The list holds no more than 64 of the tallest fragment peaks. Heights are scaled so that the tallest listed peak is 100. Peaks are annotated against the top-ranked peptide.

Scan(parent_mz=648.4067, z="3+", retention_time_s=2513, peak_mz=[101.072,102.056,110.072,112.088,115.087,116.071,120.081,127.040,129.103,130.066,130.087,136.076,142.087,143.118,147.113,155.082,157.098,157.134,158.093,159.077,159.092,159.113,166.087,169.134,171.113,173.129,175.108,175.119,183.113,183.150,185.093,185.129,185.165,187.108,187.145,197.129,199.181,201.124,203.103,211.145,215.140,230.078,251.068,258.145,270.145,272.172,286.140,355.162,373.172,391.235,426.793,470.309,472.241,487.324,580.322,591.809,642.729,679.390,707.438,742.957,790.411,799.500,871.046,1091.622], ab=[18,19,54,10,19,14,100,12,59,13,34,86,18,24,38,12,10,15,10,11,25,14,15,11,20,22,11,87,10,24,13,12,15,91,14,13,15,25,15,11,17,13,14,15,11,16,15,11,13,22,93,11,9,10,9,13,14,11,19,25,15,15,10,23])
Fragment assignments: 112.088 immonium R-17, 115.087 a2, 158.093 y1-17, 175.119 y1, 426.793 y7^2, 470.309 y4, 642.729 precursor-17^3, 707.438 y12-17^2, 742.957 y13-17^2, 799.500 y14-17^2, 1091.622 b10
Ranked matches: {"AAK(cm)IAPRPLDLLRPVVR": "35%"}
Precursor neutral mass: 1942.198 Da

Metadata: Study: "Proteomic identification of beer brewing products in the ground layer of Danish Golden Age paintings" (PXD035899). Palaeoproteomic analysis of the ground layer of canvas paintings from the Danish Golden Age, to identify the protein-based materials used. Samples from ten paintings were digested and measured by LC-MS/MS alongside laboratory blanks, and the data were also processed with a metabolomics workflow. Sample conditions: material: painting ground layer (canvas). The protease here was trypsin. The mass spectrometer used was Q Exactive HF, with HCD as the fragmentation method.